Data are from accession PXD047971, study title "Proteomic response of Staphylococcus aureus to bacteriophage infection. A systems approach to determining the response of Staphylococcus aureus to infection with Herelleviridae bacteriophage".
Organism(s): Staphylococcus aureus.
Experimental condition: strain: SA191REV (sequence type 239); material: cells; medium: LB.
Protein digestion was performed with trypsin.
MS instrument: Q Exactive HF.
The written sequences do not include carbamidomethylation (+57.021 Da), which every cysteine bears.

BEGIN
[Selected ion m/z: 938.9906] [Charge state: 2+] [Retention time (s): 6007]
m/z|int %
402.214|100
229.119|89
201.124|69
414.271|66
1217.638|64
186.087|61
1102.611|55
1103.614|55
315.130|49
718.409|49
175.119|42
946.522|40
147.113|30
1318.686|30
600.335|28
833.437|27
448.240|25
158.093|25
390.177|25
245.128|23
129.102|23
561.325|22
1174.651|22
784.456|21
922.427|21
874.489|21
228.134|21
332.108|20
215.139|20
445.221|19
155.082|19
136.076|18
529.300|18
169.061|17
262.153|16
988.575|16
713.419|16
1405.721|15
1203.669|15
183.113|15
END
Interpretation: LGFGPSTN(deam)GVIDTLELSR (confident)
Chemical formula: C82H133N21O29
Explained intensity: 34%
Cleavages seen: 9 of 17
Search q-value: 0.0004
Neutral mass: 1875.967 Da
Interpreted peaks:
- 1217.638: y11+
- 1102.611: y10+
- 1103.614: y10+ isotope
- 718.409: y6+
- 175.119: y1+
- 946.522: y8+
- 1318.686: y12+
- 600.335: y5-NH3+
- 833.437: y7+
- 158.093: y1-NH3+
- 262.153: y2+
- 1405.721: y13+